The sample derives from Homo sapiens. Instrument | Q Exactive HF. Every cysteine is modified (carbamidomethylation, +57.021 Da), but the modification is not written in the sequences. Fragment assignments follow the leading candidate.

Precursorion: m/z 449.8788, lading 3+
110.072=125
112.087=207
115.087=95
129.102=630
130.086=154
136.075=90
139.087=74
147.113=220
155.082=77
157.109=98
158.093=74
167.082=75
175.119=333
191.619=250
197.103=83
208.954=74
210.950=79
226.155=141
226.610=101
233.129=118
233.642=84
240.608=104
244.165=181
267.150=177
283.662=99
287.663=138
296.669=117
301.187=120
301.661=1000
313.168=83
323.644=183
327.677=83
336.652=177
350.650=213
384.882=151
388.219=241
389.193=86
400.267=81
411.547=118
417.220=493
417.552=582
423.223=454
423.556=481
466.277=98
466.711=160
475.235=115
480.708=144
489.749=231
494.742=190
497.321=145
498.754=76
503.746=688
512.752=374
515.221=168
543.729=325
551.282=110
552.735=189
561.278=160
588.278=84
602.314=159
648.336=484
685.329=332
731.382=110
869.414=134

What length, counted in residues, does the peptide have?
The peptide has 11 residues.

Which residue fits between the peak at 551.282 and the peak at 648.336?
The step is 97.054; proline (P) has residue mass 97.053 and matches it.

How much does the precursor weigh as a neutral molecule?
A neutral mass of 1346.615 Da follows from (m/z − 1.00728) × 3.

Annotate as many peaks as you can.
147.113 = y1 +K | 244.165 = y2 +P | 301.187 = y3 +G | 388.219 = y4 +S | 551.282 = y5 +Y | 648.336 = y6 +P | 267.150 = b4²⁺ | 350.650 = b5²⁺ +S(+79.97) | 480.708 = b7²⁺ +PY | 552.735 = b9²⁺ +SG | 129.102 = y1-H2O | 130.086 = y1-NH3 | 226.155 = y2-H2O | 197.103 = b2-NH3 | 602.314 = b5-H3PO4 | 301.661 = b5-H3PO4²⁺ | 475.235 = b8-H3PO4²⁺ | 515.221 = b8-H2O²⁺ | 503.746 = b9-H3PO4²⁺ | 543.729 = b9-H2O²⁺ | 417.220 = precursor-H3PO4³⁺ | 155.082 = internal-GP | 112.087 = immonium R-NH3 | 136.075 = immonium Y | 417.552 = precursor-H3PO4³⁺ M+1

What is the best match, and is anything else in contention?
#1 GRYRS(+79.97)PYSGPK, very strong

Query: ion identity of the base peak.
For m/z 301.661, the assignment is b5-H3PO4²⁺: the first 5 residues (GRYRS), charge 2+ after loss of phosphoric acid.

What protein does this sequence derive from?
RNA-binding protein 39 (RBM39, Q14498), residues 93 to 103.